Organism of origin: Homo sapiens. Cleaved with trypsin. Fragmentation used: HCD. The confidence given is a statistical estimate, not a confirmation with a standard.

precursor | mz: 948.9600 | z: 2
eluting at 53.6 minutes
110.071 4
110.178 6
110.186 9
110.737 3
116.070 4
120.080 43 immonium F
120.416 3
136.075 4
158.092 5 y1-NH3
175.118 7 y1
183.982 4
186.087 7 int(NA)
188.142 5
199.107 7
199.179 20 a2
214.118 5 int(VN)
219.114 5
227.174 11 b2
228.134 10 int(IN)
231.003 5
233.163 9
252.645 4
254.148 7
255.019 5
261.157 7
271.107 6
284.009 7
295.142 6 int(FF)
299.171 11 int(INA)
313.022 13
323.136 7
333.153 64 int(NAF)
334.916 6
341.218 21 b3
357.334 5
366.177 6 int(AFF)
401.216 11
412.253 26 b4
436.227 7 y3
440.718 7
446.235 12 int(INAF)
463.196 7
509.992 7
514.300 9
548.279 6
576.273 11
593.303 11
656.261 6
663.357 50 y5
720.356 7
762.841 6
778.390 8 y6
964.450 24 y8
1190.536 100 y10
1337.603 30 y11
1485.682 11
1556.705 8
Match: IINAFFPEGEDQVNFR selected as M+1
Certainty: 0.90
Modifications: none | Calculated monoisotopic mass: 1894.9214 Da | Matched intensity: 66% | Protein match: Calcineurin B homologous protein 1 (CHP1, Q99653) | Neutral mass: 1895.905 Da (M+1 peak)